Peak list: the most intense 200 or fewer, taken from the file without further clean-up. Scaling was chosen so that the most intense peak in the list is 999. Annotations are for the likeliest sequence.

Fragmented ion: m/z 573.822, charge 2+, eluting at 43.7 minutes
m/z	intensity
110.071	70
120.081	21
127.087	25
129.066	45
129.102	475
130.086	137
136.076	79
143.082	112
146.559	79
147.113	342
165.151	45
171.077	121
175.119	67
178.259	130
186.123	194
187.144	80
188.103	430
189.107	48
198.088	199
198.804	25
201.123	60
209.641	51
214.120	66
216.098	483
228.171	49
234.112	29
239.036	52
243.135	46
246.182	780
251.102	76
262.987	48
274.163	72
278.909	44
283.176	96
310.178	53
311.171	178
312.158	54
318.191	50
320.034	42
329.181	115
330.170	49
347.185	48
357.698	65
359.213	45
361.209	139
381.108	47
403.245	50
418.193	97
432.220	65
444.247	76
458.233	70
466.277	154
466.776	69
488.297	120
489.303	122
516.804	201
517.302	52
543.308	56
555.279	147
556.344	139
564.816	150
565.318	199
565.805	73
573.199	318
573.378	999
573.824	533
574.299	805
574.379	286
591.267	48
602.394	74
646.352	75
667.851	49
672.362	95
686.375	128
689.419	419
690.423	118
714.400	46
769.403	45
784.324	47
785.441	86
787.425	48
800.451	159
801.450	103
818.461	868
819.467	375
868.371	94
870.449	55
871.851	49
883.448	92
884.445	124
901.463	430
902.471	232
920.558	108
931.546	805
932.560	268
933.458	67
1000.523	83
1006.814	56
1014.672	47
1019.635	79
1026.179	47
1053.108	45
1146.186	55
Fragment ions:
147.113  y1 +K
246.182  y2 +V
361.209  y3 +D
489.303  y4 +K
602.394  y5 +L
689.419  y6 +S
818.461  y7 +E
931.546  y8 +I
466.277  y8++
516.804  y9++ +T
216.098  b2 +NT
329.181  b3 +I
901.463  b8
1000.523  b9 +V
129.102  y1-H2O
130.086  y1-NH3
228.171  y2-H2O
800.451  y7-H2O
198.088  b2-H2O
311.171  b3-H2O
312.158  b3-NH3
769.403  b7-NH3
883.448  b8-H2O
884.445  b8-NH3
188.103  a2
564.816  precursor-H2O++
573.824  precursor++
201.123  int. SL
243.135  int. IE
444.247  int. SLKD
189.107  a2 iso1
466.776  y8++ iso1
517.302  y9++ iso1
565.318  precursor-H2O++ iso1
690.423  y6 iso1
801.450  y7-H2O iso1
819.467  y7 iso1
902.471  b8 iso1
Interpretation: NTIESLKDVK
Certainty: 99%
Runners-up: none close
Calculated mass: 1145.6292 Da
Matched intensity: 57%
Bond coverage: 9 of 9
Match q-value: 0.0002
Observed mass: 1145.629 Da

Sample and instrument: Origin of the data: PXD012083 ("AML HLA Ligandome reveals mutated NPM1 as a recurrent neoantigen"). Sample origin: Homo sapiens. Conditions of this sample: clinical group: acute myeloid leukemia; extract: HLA-bound peptides (immunoprecipitation). Peptides analyzed as is, no protease digest. Precursors were fragmented using HCD.